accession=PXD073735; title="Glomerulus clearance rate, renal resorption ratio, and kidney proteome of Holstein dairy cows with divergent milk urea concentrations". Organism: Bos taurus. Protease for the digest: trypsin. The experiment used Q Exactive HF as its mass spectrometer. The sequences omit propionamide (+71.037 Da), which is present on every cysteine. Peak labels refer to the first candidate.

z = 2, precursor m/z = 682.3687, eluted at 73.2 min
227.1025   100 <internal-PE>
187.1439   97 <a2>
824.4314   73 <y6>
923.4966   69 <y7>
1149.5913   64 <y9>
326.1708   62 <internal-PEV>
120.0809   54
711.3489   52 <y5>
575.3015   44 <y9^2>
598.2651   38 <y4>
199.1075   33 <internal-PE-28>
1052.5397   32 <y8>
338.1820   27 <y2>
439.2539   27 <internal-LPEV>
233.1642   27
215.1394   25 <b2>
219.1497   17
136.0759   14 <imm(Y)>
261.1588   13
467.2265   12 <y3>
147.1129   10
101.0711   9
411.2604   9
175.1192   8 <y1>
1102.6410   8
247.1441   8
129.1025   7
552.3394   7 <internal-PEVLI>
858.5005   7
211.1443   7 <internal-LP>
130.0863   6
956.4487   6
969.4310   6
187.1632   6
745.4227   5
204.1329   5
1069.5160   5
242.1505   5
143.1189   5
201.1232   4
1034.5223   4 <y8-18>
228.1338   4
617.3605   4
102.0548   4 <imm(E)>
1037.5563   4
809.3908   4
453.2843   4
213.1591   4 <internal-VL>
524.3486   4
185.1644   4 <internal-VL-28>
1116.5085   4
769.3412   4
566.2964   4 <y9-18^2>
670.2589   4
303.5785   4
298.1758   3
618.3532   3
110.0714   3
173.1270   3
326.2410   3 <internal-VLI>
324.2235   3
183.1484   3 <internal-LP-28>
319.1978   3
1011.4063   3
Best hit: TLPEVLIMEYR, probability 99%
PTMs: none
Error: +0.8 ppm
Explained intensity: 74%
Bonds covered: 9 of 10
Source protein: 3-hydroxyisobutyryl-CoA hydrolase, mitochondrial (HIBCH, Q2HJ73)
Protein's organism: Bos taurus
Neutral mass: 1362.723 Da
Residues whose order the peaks leave open: T1-L2